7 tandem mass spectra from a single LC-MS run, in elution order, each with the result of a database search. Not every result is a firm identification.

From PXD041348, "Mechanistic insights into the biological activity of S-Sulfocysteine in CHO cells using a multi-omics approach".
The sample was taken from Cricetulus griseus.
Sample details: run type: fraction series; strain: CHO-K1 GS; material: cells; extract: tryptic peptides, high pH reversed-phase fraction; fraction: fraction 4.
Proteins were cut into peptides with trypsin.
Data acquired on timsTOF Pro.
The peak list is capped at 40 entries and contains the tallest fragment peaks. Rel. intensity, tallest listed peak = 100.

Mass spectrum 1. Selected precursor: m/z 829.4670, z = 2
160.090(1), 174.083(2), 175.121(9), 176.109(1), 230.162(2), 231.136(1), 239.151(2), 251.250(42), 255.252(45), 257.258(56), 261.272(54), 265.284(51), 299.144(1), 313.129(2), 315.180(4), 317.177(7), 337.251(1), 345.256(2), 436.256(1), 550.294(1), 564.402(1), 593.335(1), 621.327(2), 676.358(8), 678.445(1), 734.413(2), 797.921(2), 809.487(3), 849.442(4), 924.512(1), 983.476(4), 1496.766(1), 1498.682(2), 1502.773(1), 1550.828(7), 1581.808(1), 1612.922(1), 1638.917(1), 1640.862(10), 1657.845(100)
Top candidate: [TMTpro]-MNALDMNLK[TMTpro]
Est. probability: 90%
Formula: C59[13C]14H126N14[15N]4O20S2; Calculated monoisotopic mass: 1656.9188 Da; Share of listed intensity explained: 4%; Observed mass: 1656.919 Da; Order not shown by the fragments: L8-K9
Marked peaks: b1 436.256, b2 550.294, y2 564.402, a3 593.335, b3 621.327, y3 678.445, b4 734.413, y4 809.487, b5 849.442, y5 924.512

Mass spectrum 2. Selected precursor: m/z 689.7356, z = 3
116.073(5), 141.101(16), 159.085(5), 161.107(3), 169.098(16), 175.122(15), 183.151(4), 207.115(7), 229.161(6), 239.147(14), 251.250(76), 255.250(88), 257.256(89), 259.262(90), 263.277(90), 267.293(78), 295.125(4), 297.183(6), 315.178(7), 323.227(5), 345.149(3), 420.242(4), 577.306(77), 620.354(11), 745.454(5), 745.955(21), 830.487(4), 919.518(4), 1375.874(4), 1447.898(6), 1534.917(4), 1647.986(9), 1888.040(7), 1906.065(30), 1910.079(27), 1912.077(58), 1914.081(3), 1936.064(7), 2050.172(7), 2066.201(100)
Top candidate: [TMTpro]-DISPLLK[TMTpro]DPASFR
Est. probability: 90%
Formula: C82[13C]14H157N19[15N]4O26; Calculated monoisotopic mass: 2066.2021 Da; Share of listed intensity explained: 15%; Observed mass: 2066.185 Da; Order not shown by the fragments: P4-L5, L6-K7, P9-F12
Marked peaks: y1 175.122, b1 420.242, y5 577.306, b3 620.354, b8++ 745.955, b5 830.487, b7 1375.874, y11 1534.917, y12 1647.986

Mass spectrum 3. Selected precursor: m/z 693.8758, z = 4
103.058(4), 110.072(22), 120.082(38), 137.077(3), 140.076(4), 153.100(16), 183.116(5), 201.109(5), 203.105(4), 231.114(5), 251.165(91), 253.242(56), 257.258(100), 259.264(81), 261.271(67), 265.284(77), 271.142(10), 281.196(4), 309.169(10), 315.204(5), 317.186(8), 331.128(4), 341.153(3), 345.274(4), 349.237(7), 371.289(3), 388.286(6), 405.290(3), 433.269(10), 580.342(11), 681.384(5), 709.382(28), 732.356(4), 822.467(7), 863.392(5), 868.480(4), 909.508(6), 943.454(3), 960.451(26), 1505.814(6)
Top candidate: [TMTpro]-QFELSEQTK[TMTpro]LPMFLHC[Carbamidomethyl]R
Est. probability: 99%
Formula: C112[13C]14H200N28[15N]4O33S2; Calculated monoisotopic mass: 2771.4748 Da; Share of listed intensity explained: 22%; Observed mass: 2771.474 Da; Order not shown by the fragments: E6-T8, K9-L10, F13-R17
Marked peaks: imm(H) 110.072, imm(F) 120.082, b1 433.269, b2 580.342, a3 681.384, b3 709.382, y5 732.356, b4 822.467, y6 863.392, b5 909.508, y7 960.451, y9 1505.814

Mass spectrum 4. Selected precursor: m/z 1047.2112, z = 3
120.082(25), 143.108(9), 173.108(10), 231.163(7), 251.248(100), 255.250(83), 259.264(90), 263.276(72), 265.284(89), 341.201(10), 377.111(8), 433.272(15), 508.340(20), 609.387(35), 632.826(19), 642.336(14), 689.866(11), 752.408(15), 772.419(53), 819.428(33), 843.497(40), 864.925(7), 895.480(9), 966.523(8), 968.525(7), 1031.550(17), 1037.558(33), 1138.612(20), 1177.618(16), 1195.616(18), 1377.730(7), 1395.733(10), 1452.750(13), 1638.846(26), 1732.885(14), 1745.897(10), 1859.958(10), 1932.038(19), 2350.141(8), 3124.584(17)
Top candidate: [TMTpro]-LSFVDVATGSLGQGLGAAC[Carbamidomethyl]GMAYTGK[TMTpro]
Est. probability: 60%
Observed mass: 3138.612 Da
Marked peaks: imm(F) 120.082, y2 508.340, y3 609.387, y5 843.497, y15-NH3++ 864.925, y7 1031.550, b18-NH3 1932.038

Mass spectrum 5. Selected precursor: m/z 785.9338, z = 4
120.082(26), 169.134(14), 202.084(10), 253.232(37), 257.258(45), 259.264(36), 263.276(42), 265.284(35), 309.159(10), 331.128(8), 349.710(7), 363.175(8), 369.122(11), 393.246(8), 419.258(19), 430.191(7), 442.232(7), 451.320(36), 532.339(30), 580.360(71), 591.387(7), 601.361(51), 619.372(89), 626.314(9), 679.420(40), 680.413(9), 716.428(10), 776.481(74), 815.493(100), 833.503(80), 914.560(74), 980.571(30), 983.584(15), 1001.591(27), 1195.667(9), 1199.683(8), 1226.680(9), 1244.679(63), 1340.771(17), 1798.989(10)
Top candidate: [TMTpro]-NLSPVVSNELLEQAFSQFGPVEK[TMTpro]
Est. probability: 99%
Formula: C130[13C]14H228N30[15N]4O43; Calculated monoisotopic mass: 3139.7051 Da; Share of listed intensity explained: 71%; Observed mass: 3139.706 Da; Order not shown by the fragments: N8-E9, L10-A14, S16-Q17, P20-V21
Marked peaks: imm(F) 120.082, b1 419.258, int(VSNE) 430.191, int(LEQA) 442.232, y1 451.320, b2 532.339, y2 580.360, b3-H2O 601.361, b3 619.372, int(PVVSNE) 626.314, b4 716.428, y4 776.481, b5 815.493, y5 833.503, b6 914.560, y6 980.571, b7-H2O 983.584, b7 1001.591, y8 1195.667, b9-H2O 1226.680, b9 1244.679, b14 1798.989

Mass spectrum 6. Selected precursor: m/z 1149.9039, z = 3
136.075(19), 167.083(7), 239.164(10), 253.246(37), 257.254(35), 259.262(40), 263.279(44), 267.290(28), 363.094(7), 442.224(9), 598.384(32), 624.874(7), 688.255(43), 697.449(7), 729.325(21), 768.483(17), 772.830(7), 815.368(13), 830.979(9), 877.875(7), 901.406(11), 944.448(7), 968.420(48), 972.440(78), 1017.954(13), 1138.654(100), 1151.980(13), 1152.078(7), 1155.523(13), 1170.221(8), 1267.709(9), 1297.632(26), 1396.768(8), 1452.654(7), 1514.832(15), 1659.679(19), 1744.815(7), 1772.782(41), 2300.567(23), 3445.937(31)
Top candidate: [TMTpro]-FDC[Carbamidomethyl]SSAPDIC[Carbamidomethyl]SDLYVFQPC[Carbamidomethyl]LAVFK[TMTpro]
Est. probability: 90%
Formula: C143[13C]14H237N31[15N]4O45S3; Calculated monoisotopic mass: 3446.6846 Da; Share of listed intensity explained: 43%; Observed mass: 3446.690 Da; Order not shown by the fragments: F1-S5, P7-D12, Y14-Q17, P18-L20, F23-K24
Marked peaks: imm(Y) 136.075, int(DC[Carbamidomethyl]S) 363.094, y2 598.384, int(PDIC[Carbamidomethyl]SD) 688.255, y3 697.449, y4 768.483, b5 901.406, b6 972.440, y7 1138.654, y9-NH3 1396.768, b12 1659.679, b13 1772.782

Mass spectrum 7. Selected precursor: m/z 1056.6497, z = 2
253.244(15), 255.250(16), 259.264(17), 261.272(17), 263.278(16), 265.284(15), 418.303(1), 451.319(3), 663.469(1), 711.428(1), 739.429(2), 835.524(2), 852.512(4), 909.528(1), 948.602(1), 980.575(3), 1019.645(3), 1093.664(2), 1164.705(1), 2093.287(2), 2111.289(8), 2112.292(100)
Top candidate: [TMTpro]-LSSFIGAIAIGDLVK[TMTpro]
Est. probability: 90%
Formula: C86[13C]14H168N18[15N]4O26; Calculated monoisotopic mass: 2111.2851 Da; Share of listed intensity explained: 54%; Observed mass: 2111.285 Da; Order not shown by the fragments: S2-F4, G11-D12, L13-V14
Marked peaks: b1 418.303, y1 451.319, y3 663.469, b4 739.429, y5 835.524, b5 852.512, b6 909.528, y6 948.602, b7 980.575, y7 1019.645, b8 1093.664, b9 1164.705, precursor 2112.292